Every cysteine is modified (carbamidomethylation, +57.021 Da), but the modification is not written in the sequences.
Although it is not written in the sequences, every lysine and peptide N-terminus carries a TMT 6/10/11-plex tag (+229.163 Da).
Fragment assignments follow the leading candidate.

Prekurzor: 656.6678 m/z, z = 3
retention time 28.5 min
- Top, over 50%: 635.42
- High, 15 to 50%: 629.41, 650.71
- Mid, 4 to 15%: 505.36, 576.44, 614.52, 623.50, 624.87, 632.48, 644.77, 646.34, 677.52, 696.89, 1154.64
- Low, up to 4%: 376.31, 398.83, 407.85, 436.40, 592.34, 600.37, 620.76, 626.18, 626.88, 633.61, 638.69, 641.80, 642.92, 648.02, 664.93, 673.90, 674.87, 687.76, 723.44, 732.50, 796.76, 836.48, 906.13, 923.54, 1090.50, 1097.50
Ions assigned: y1 +K at 376.31, y2 +E at 505.36, y3 +A at 576.44, y4 +T at 677.52, y5(2+) +H at 407.85, b4 at 592.34, b6 +PF at 836.48, b7 +S at 923.54, b10 +SSG at 1154.64, b11(2+) +H at 646.34, b12(2+) +T at 696.89, b13(2+) +A at 732.50, b13-18(2+) at 723.44, parent-18(3+) at 650.71
Candidate: M[+15.9949]GTGPFSSSGHTAEK
Chance of being right: 99%
Formula: C78[13C]8H136N20[15N]2O28S; Error: -0.4 ppm; Explained intensity: 29%; Bonds covered: 8 of 14; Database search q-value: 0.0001; Taxon: Homo sapiens; Order not fixed by the main ion series: M1-G4, P5-F6, S8-G10

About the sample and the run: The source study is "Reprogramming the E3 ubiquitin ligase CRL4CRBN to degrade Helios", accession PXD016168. Sampled organism(s): Homo sapiens. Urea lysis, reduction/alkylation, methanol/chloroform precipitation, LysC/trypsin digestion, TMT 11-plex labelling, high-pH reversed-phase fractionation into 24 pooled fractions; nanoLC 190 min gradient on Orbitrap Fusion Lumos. Sample conditions: run type: fraction series; strain: Jurkat; material: cells; health: T-cell acute lymphoblastic leukemia cell line; time: 4 hours; tmt channels: vehicle (DMSO) x3, ALV1 1 µM, ALV2 1 µM; fraction: 17. Proteolysis: trypsin. Instrument = Orbitrap Fusion Lumos; fragmentation = CID. Low-resolution MS/MS; allow 0.5 m/z on fragment masses.